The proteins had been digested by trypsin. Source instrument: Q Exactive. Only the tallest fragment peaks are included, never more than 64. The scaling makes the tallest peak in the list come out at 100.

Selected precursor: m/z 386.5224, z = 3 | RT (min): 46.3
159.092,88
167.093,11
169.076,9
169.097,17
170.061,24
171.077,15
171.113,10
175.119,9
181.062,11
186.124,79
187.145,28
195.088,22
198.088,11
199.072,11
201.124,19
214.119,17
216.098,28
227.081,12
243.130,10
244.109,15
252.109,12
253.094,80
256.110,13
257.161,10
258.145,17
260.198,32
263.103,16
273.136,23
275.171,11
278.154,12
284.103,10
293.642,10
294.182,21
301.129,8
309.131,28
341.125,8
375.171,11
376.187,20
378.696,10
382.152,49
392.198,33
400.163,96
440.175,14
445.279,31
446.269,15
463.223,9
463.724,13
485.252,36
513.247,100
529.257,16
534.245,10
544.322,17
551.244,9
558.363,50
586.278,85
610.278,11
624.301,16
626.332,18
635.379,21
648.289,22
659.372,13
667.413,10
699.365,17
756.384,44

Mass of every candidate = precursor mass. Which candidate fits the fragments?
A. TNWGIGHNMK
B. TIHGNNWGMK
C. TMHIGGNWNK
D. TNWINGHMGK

A, which is TNWGIGHNMK. Number of matched b and y ions: 9 for A, 2 for B, 0 for C and 4 for D.

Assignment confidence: 0.99
Fragment assignments: 159.092 -> imm. W, 198.088 -> b2-H2O, 199.072 -> b2-NH3, 216.098 -> b2, 278.154 -> y2, 293.642 -> y5++, 309.131 -> GHN internal, 375.171 -> y3-NH3, 378.696 -> y7++, 392.198 -> y3, 440.175 -> GHNM internal, 463.223 -> y8-NH3++, 529.257 -> y4, 586.278 -> y5, 699.365 -> y6, 756.384 -> y7